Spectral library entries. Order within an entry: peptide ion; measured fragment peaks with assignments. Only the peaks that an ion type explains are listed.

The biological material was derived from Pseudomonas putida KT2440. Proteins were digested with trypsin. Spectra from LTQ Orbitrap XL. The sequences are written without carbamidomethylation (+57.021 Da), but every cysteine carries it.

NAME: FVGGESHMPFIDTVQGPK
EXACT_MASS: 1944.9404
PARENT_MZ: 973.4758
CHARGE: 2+
MZ,relative abundance,ion
219.149,4,a2
244.166,4,y2
301.186,17,y3
429.245,8,y4
629.359,13,y6
686.325,7,a7
714.318,22,b7
744.387,5,y7
817.358,5,a8
845.357,36,b8
850.401,16,y16²⁺
964.967,2,precursor-NH3²⁺
1101.592,100,y10
1232.623,22,y11
1369.682,2,y12
Confidence in the match: secure

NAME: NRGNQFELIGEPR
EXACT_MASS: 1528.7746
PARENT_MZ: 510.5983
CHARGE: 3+
MZ,relative abundance,ion
120.081,100,immonium F
175.119,33,y1
272.171,92,y2
440.223,33,y4-H2O
458.236,97,y4
570.274,51,b5
571.328,53,y5
684.405,51,y6
846.389,53,b7
959.473,8,b8
Confidence in the match: secure